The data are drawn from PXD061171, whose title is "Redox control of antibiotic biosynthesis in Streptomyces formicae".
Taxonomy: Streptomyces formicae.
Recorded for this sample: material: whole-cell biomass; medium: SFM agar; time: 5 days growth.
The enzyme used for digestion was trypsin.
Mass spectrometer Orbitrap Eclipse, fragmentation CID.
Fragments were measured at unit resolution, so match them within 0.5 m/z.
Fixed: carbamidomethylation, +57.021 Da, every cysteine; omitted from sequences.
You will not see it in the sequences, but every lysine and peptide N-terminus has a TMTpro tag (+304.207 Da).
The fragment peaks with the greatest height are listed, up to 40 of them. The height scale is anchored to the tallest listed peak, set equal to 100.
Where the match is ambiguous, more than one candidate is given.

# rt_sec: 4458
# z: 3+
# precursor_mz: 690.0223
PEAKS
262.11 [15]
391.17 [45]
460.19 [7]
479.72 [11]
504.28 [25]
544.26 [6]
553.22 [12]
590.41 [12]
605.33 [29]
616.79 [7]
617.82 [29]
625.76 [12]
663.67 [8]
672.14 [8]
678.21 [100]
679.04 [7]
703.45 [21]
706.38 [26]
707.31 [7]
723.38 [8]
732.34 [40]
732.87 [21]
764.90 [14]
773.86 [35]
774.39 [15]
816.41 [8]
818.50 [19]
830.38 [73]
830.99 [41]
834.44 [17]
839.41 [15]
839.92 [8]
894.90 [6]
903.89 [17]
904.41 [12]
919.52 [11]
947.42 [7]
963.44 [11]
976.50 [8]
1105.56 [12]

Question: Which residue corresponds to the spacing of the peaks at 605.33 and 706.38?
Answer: The gap amounts to 101.05; the matching residue is threonine (T) at residue mass 101.05.

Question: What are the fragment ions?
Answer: y2 at 262.11, y3 at 391.17, y4 at 504.28, b7-H2O 2+ at 544.26, b7 2+ at 553.22, b2 at 590.41, y5 at 605.33, y11-H2O 2+ at 616.79, b8 2+ at 617.82, y11 2+ at 625.76, b3 at 703.45, y6 at 706.38, y6 iso1 at 707.31, b10-H2O 2+ at 723.38, b10 2+ at 732.34, b11-H2O 2+ at 773.86, y7-H2O at 816.41, b4 at 818.50, b12-H2O 2+ at 830.38, y7 at 834.44, b12 2+ at 839.41, b13-H2O 2+ at 894.90, b13 2+ at 903.89, b5 at 919.52, b14 2+ at 947.42, y8 at 963.44, b6 at 976.50, b7 at 1105.56

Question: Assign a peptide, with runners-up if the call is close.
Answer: WVIDTGEEQTTIESR
Confidence: firm, 99%

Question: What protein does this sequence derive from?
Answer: Uncharacterized protein (KY5_5610, A0A291QGE9), residues 90 to 104.